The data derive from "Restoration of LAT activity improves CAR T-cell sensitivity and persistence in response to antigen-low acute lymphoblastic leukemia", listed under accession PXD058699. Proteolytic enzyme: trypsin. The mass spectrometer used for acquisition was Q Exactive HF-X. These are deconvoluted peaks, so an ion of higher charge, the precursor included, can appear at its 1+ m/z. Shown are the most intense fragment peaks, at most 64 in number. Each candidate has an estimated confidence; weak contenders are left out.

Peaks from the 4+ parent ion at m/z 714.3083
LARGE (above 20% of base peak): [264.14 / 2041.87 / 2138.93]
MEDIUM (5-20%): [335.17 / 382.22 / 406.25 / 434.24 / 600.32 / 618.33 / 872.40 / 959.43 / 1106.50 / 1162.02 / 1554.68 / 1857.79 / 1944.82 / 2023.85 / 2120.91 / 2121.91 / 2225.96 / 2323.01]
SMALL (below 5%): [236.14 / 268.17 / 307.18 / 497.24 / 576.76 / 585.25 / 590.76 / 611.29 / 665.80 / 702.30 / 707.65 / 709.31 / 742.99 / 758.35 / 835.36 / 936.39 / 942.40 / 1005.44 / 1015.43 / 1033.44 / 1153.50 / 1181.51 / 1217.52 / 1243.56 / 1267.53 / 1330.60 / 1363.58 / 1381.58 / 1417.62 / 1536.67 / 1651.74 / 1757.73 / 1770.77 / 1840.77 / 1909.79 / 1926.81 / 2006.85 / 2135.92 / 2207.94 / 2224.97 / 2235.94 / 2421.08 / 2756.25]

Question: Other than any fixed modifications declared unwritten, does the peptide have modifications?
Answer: Yes. Modification(s): phosphorylation on S1 and a heavy SILAC label on R26.

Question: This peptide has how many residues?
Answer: 26 residues long.

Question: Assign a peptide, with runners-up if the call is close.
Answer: S[+79.9663]PPAVPSPPSSTDHSSHFSNFNDNSR[+6.0201]
Est. probability: 0.99

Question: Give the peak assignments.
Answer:
264.14 b3-H3PO4
268.17 internal PAV
335.17 b4-H3PO4
382.22 y3
434.24 b5-H3PO4
497.24 y4
585.25 internal PPSSTD
611.29 y5
618.33 b7-H3PO4
665.80 y11^2
709.31 y12^2
758.35 y6
835.36 y14^2
872.40 y7
942.40 y8-NH3
959.43 y8
1106.50 y9
1153.50 y21-NH3^2
1162.02 y21^2
1243.56 y10
1330.60 y11
1417.62 y12
1536.67 y13-H2O
1554.68 y13
1770.77 y15
1840.77 y16-NH3
1857.79 y16
1926.81 y17-H2O
1944.82 y17
2023.85 y18-H2O
2041.87 y18
2120.91 y19-H2O
2121.91 y19-NH3
2138.93 y19
2207.94 y20-H2O
2225.96 y20
2323.01 y21